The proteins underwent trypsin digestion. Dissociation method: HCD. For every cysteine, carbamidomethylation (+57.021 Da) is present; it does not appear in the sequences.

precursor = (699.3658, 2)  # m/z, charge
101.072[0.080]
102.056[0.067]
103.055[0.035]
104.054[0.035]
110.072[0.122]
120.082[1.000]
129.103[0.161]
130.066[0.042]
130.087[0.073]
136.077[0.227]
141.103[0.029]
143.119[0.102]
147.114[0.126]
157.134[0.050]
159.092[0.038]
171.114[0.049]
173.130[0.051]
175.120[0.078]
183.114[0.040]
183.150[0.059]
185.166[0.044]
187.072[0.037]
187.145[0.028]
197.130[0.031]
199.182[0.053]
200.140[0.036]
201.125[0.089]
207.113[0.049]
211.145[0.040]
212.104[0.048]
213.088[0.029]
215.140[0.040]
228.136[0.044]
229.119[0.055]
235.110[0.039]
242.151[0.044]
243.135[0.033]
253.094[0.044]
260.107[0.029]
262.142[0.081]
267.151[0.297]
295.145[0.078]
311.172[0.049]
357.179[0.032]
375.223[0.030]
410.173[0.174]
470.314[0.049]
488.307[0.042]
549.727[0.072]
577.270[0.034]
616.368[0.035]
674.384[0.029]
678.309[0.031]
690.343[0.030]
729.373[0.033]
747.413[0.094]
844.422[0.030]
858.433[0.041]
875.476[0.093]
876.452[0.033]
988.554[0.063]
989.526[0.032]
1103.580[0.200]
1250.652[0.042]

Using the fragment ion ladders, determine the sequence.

In neutral form, the 2+ precursor at m/z 699.3658 has a mass of 1396.717 Da.

For the y series, read from the C-terminus and start from water plus a proton (19.018):
y1 147.114: +128.096 = K
y2 262.142: +115.028 = D
y3 375.223: +113.081 = L/I
y4 488.307: +113.084 = L/I
y5 616.368: +128.061 = Q
y6 747.413: +131.045 = M
y7 875.476: +128.063 = Q
y8 988.554: +113.078 = L/I
y9 1103.580: +115.026 = D
y10 1250.652: +147.072 = F
Whole peptide (MH+) minus the last y ion: 147.07 = F

b series from the N-terminal end, starting value H+ (1.007):
b2 295.145: +294.138 = perhaps F + F
b3 410.173: +115.028 = D

The peptide that matches is FFDLQMQLLDK, with a calculated mass of 1396.706 Da. The steps do not tell L from I, so the letters chosen there are not shown by the ladders.

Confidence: very high
Peak annotations: 147.114 [y1], 262.142 [y2], 375.223 [y3], 488.307 [y4], 616.368 [y5], 747.413 [y6], 875.476 [y7], 988.554 [y8], 1103.580 [y9], 1250.652 [y10], 295.145 [b2], 410.173 [b3], 129.103 [y1-H2O], 130.087 [y1-NH3], 267.151 [a2], 201.125 [internal-DL-CO], 229.119 [internal-DL], 242.151 [internal-LQ], 260.107 [internal-QM], 357.179 [internal-DLQ], 101.072 [imm Q], 104.054 [imm M], 120.082 [imm F]